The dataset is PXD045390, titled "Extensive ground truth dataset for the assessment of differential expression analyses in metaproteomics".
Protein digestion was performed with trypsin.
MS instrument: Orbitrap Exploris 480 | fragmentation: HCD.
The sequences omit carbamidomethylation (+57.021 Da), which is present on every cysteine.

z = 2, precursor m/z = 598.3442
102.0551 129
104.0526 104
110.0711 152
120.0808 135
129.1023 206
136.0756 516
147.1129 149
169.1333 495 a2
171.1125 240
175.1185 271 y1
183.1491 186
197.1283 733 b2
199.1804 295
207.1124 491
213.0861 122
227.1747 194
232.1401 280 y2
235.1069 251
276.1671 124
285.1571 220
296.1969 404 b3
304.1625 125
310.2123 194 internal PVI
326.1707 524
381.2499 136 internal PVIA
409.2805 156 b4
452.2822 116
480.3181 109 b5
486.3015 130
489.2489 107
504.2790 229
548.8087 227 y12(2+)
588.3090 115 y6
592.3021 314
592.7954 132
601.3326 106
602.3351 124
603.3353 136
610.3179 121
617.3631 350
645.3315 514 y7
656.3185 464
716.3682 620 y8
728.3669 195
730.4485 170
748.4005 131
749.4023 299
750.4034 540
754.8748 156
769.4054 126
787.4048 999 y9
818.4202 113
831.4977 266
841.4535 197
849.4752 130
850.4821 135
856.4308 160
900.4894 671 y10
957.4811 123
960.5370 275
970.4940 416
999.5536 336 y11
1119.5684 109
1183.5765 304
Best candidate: VPVIAAGGIADGR
Probability: 0.98
Molecular formula: C52H90N16O16 | Theoretical neutral mass: 1194.6721 Da | Error: +1.5 ppm | Explained intensity: 38% | Backbone bonds with an ion: 9 of 12 | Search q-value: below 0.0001 | Precursor neutral mass: 1194.674 Da | Residues the ladder does not order: G8-D11
Further peaks fit a co-eluting peptide: LGNPLDPETSLGPM[Oxidation]AHK, 3+, precursor 598.30. Ions: y1 147.1129, b2 171.1125, b3 285.1571, b6 610.3179, y6 656.3185, y7 769.4054, y8 856.4308, y9 957.4811, y11 1183.5765